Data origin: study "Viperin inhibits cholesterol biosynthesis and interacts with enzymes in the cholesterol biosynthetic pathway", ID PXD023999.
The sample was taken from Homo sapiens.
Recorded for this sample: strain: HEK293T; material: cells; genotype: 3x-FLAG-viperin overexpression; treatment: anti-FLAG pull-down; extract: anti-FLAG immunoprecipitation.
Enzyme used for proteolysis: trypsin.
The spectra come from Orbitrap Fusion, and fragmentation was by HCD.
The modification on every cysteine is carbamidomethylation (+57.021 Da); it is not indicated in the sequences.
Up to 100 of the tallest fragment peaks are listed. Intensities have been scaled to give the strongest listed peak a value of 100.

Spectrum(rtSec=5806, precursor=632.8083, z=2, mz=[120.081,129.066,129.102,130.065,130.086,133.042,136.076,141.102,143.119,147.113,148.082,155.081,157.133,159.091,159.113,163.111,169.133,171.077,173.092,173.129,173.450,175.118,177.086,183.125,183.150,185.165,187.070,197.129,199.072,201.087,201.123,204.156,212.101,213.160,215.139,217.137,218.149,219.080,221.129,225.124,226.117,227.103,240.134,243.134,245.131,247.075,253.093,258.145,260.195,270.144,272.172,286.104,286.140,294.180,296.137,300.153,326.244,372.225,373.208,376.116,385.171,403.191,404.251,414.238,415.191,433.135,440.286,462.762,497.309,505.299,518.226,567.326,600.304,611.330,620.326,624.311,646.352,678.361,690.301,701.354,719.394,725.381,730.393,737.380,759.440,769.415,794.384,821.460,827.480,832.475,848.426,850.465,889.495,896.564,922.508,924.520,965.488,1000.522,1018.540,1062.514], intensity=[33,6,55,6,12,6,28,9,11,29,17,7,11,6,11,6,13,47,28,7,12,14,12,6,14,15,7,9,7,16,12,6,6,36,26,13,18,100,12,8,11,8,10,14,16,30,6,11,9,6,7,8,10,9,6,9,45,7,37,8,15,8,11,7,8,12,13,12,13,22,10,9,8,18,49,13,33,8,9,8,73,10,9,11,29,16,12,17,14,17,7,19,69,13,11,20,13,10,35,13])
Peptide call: DMEGLVDTSVAK (99%)
PTMs: none
Theoretical neutral mass: 1263.6017 Da
Mass error: +0.3 ppm
Share of listed intensity explained: 35%
Observed mass: 1263.602 Da
Order not shown by the fragments: D1-M2, S9-V10
Peak labels: y1+ (147.113), y2+ (218.149), y4+ (404.251), y5+ (505.299), y6+ (620.326), y7+ (719.394), y8+ (832.475), y9+ (889.495), y10+ (1018.540), b2+ (247.075), b3+ (376.116), b4+ (433.135), y1-H2O+ (129.102), y1-NH3+ (130.086), y2-NH3+ (201.123), y10-H2O+ (1000.522), a2+ (219.080), internal-SVA-H2O (240.134), internal-SVA (258.145), internal-EGL (300.153)